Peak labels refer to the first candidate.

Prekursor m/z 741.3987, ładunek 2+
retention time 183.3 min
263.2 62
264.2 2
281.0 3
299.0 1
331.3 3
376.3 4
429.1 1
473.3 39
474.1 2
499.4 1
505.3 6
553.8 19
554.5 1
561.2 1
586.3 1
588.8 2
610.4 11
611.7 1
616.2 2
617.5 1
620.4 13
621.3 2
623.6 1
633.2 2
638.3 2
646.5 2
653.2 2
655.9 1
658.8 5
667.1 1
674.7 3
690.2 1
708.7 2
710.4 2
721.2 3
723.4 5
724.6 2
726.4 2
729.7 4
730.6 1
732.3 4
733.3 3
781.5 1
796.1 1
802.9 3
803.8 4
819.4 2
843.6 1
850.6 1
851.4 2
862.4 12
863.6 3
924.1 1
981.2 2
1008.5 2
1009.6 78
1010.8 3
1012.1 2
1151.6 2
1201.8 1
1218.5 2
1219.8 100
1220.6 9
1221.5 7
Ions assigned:
263.2,y2
331.3,b1
376.3,y3
473.3,y4
474.1,y4 iso1
620.4,y5
621.3,y5 iso1
862.4,b6
1009.6,b7
1010.8,b7 iso1
1219.8,b9
1220.6,b9 iso1
Hits:
1. [TMT6plex]-TPASFEFPLPF [0.99]
Formula: C71[13C]4H105N12[15N]O18; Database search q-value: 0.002

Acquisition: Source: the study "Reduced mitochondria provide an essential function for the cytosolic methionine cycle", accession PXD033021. In terms of species, the sample is from Paratrimastix pyriformis. The enzyme used for digestion was trypsin. The instrument was Orbitrap Fusion, and the fragmentation method was CID. Expect fragment mass errors of up to 0.5 m/z.